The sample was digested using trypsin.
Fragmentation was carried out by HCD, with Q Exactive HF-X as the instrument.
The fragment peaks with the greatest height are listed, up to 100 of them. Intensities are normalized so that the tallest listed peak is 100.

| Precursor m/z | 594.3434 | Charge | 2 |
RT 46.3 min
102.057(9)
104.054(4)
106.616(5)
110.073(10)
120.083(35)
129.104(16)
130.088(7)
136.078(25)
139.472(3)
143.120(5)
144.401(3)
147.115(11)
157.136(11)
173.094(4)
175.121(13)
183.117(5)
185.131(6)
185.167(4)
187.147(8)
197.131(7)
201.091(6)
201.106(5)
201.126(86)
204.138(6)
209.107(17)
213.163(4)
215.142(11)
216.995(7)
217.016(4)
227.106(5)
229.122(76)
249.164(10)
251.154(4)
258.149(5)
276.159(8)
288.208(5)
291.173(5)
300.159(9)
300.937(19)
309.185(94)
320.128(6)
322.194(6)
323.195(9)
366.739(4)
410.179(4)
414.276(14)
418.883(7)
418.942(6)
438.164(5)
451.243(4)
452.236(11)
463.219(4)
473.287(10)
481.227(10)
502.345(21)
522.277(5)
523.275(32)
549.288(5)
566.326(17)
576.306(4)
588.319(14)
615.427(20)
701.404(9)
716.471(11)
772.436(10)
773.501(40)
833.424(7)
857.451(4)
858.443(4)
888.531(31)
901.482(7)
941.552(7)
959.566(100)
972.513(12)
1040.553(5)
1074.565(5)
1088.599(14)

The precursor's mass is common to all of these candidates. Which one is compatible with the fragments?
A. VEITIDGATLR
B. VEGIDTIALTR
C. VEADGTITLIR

Answer: C

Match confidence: 99%
Peaks accounted for: y1 175.121 | y2 288.208 | y4 502.345 | y5 615.427 | y6 716.471 | y7 773.501 | y8 888.531 | y9 959.566 | y10 1088.599 | b2 229.122 | b3 300.159 | y9-H2O 941.552 | a2 201.126 | imm(E) 102.057